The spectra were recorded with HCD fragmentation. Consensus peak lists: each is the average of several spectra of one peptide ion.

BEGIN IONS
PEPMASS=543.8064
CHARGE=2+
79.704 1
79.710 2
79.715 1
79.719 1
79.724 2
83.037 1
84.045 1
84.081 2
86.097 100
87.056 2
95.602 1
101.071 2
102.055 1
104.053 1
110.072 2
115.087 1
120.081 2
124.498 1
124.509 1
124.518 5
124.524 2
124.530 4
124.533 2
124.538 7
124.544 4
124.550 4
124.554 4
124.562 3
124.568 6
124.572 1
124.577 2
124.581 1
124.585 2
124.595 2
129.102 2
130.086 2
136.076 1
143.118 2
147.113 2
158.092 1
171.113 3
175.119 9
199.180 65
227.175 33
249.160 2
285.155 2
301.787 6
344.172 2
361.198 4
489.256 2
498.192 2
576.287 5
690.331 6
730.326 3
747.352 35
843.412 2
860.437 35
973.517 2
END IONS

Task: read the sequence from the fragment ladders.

Neutral precursor mass: 1085.598 Da, from m/z 543.8064 at charge 2+.

Take water plus a proton (19.018) as the start and read the y series from the C-terminus:
y1 175.119: +156.101 = R
y2 361.198: +186.079 = W
y3 489.256: +128.058 = Q
y4 576.287: +87.031 = S
y5 690.331: +114.044 = N
y6 747.352: +57.021 = G
y7 860.437: +113.085 = L/I
y8 973.517: +113.080 = L/I
Last y ion to MH+: 113.09 = L/I

The peptide that matches is LLLGNSQWR, with a calculated mass of 1085.598 Da. The steps do not tell L from I, so the letters chosen there are not shown by the ladders.

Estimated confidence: 0.99
Marked peaks: immonium Q-NH3 (84.045), immonium L/I (86.097), immonium N (87.056), immonium Q (101.071), internal-LG-CO (143.118), y1-NH3 (158.092), internal-LG (171.113), y1 (175.119), a2 (199.180), b2 (227.175), internal-LGN (285.155), y2-NH3 (344.172), y2 (361.198), y3 (489.256), y4 (576.287), y5 (690.331), y6-NH3 (730.326), y6 (747.352), y7-NH3 (843.412), y7 (860.437), y8 (973.517)